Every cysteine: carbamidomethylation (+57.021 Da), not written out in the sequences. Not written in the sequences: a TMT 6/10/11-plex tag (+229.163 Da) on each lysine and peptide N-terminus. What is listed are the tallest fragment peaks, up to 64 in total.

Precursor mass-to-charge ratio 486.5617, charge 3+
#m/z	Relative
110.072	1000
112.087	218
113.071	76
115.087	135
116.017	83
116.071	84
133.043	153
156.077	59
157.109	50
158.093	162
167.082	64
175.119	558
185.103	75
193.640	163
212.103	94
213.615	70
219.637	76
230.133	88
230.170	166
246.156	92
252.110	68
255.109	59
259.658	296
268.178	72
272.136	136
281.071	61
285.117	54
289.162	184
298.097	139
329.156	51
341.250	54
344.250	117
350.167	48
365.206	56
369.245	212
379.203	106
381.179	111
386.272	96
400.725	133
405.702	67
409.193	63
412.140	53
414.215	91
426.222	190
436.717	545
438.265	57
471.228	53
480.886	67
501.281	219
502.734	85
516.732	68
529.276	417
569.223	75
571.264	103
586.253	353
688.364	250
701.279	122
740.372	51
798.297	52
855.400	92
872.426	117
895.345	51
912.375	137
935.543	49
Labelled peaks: 175.119 y1, 289.162 y2, 426.222 y3, 213.615 y3++, 586.253 y4, 701.279 y5, 912.375 y7, 386.272 b1, 193.640 b1++, 379.203 b4++, 872.426 b5, 436.717 b5++, 516.732 b6++, 157.109 y1-H2O, 158.093 y1-NH3, 272.136 y2-NH3, 409.193 y3-NH3, 569.223 y4-NH3, 285.117 y4-NH3++, 798.297 y6-NH3, 895.345 y7-NH3, 529.276 b2-NH3, 740.372 b4-NH3, 855.400 b5-NH3, 480.886 parent-NH3+++, 212.103 PN internal, 252.110 HN internal, 298.097 CH internal, 412.140 CHN internal, 110.072 imm H, 112.087 imm R-NH3, 133.043 imm C(cam), 230.170 intact tag
Proposed peptides:
- RCPNDCHNR (confidence 0.99)
Elemental formula: C53[13C]4H93N22[15N]O18S2; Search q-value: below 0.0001; Protein: Tenascin (Tnc, Q80YX1); Protein positions: 438-446; Taxon: Mus musculus; Neutral mass: 1456.663 Da

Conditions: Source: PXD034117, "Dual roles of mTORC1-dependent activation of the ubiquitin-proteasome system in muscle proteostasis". The biological source of the sample is Mus musculus. Peptides were generated by digestion with trypsin. The data come from Q Exactive HF.